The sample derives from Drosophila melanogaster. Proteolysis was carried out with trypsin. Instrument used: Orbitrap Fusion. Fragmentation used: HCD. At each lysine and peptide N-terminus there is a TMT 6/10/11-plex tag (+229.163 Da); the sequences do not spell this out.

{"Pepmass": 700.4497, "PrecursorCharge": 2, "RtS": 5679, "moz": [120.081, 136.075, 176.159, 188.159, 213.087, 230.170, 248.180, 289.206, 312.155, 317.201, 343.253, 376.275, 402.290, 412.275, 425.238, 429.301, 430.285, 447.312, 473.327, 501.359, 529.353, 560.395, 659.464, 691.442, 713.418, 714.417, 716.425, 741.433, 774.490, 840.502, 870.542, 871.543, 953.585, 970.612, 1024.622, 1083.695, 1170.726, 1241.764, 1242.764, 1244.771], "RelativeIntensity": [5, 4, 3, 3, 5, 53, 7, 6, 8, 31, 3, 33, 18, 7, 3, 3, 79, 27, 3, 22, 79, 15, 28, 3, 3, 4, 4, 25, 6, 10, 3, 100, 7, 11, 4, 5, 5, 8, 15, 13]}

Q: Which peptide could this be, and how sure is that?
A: SLVPDVLAK (99%)

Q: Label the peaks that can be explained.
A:
376.275,y1 +K
447.312,y2 +A
560.395,y3 +L
659.464,y4 +V
774.490,y5 +D
871.543,y6 +P
970.612,y7 +V
1083.695,y8 +L
317.201,b1 +S
430.285,b2 +L
529.353,b3 +V
741.433,b5 +PD
840.502,b6 +V
953.585,b7 +L
1024.622,b8 +A
429.301,y2-H2O
412.275,b2-H2O
289.206,a1
402.290,a2
501.359,a3
691.442,prec-H2O^2+
213.087,PD internal
312.155,VPD internal
425.238,LVPD internal
230.170,intact tag

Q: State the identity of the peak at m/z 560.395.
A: The peak at m/z 560.395 is the ion y3, which here means the last 3 residues (LAK), charge 1+.